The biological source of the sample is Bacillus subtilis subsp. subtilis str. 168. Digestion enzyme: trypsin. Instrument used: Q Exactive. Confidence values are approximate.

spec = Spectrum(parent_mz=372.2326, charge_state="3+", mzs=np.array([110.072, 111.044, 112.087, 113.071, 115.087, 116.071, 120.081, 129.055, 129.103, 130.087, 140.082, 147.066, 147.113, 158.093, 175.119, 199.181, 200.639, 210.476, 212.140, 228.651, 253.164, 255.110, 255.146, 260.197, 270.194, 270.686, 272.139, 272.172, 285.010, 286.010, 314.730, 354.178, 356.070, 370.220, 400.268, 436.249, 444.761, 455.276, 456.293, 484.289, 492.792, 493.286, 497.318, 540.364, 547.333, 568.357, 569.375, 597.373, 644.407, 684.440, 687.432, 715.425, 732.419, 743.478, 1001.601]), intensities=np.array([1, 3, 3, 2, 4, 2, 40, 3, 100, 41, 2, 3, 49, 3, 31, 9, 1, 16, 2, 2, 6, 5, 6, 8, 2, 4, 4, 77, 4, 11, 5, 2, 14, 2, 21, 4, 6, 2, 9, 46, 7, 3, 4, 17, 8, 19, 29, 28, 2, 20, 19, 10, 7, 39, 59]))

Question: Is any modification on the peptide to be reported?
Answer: No modifications to list.

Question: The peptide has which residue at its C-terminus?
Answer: Arginine, R.

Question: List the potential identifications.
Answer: ILRGGAFKPR [high, 99%]

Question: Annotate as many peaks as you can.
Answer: 112.087: imm(R-NH3), 120.081: imm(F), 158.093: y1-NH3, 175.119: y1, 199.181: a2, 200.639: y3^2, 212.140: b4-NH3^2, 255.146: y2-NH3, 272.172: y2, 400.268: y3, 436.249: y8-NH3^2, 444.761: y8^2, 492.792: y9-NH3^2, 497.318: b5, 540.364: a6, 547.333: y4, 568.357: b6, 687.432: a7, 715.425: b7, 732.419: y7, 1001.601: y9

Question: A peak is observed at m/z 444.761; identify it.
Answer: m/z 444.761 is y8^2: the last 8 residues (RGGAFKPR), charge 2+.

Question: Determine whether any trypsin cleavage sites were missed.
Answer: The missed-cleavage count is 1, with no cut after R3.

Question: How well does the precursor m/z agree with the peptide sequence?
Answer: Computed m/z 372.2330, giving -1.0 ppm error.